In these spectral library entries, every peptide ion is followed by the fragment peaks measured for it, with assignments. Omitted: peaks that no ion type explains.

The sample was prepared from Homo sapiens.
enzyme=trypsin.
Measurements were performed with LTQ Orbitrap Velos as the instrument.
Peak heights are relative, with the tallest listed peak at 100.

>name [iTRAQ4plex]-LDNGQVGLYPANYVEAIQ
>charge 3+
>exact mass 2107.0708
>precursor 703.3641
ProductMz,Relative,Ion
130.050,61,y1-NH3
136.076,89,Imm-Y
147.077,100,y1
260.161,19,y2
283.140,49,int(PAN)
373.221,8,b2
446.204,43,int(YPAN)
487.264,8,b3
544.287,15,b4
545.273,14,int(PANYV)
644.350,13,a5
672.345,85,b5
771.413,30,b6
811.409,6,b7-NH3
828.435,81,b7
913.524,8,a8
941.518,27,b8
1104.581,8,b9
$$$$
Conf.: 99%

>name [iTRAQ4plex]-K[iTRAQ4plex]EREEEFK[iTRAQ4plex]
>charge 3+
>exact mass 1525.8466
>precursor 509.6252
ProductMz,Relative,Ion
291.217,23,y1
343.217,4,b3-NH3++
351.733,10,b3++
407.739,5,b4-NH3++
416.255,8,b4++
417.309,10,b1
438.288,29,y2
472.261,8,b5-NH3++
480.776,17,b5++
491.263,16,y6++
503.621,23,p-H2O+++
503.952,100,p-NH3+++
536.786,5,b6-NH3++
545.297,23,b6++
546.354,5,b2
549.319,10,y3-H2O
555.785,9,y7++
567.331,13,y3
618.830,4,b7++
678.360,6,y4-H2O
696.374,12,y4
807.405,9,y5-H2O
825.420,8,y5
$$$$
Conf.: 99%